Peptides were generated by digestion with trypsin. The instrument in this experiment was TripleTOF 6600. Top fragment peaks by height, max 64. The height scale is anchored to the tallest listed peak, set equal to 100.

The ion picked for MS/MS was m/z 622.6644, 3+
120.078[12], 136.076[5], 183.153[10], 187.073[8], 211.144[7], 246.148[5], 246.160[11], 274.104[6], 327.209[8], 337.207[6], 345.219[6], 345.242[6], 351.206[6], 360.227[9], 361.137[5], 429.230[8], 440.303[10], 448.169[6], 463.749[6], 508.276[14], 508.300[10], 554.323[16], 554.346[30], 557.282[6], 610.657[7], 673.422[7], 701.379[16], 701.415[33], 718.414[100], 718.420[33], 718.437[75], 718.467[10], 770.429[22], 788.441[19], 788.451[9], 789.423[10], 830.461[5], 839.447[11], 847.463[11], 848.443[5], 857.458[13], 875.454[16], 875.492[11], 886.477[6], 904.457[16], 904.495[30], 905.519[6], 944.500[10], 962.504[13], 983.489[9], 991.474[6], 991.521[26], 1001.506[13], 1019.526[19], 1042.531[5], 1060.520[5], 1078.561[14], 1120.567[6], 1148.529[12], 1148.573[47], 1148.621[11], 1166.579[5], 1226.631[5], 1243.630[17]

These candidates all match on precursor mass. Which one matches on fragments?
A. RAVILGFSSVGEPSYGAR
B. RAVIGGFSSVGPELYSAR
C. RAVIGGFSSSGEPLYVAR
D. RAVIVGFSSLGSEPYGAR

Candidate C.

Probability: 99%
Ion assignments: 1148.573 [b12]; 701.415 [b7]; 718.420 [y6]; 554.346 [b6]; 904.495 [y8]; 991.521 [y9]; 770.429 [b8-H2O]; 1019.526 [b11]; 788.441 [b8]; 1078.561 [y10]; 1001.506 [b11-H2O]; 857.458 [b9-H2O]; 962.504 [b10]; 120.078 [imm. F]; 847.463 [y7]; 246.160 [y2]; 944.500 [b10-H2O]; 440.303 [b4]; 429.230 [b9-H2O^2]; 187.073 [int. GE]; 327.209 [b3]; 211.144 [int. PL]; 345.219 [y3]; 274.104 [int. SGE]; 351.206 [b7^2]; 886.477 [y8-H2O]; 361.137 [int. SSGE]; 136.076 [imm. Y]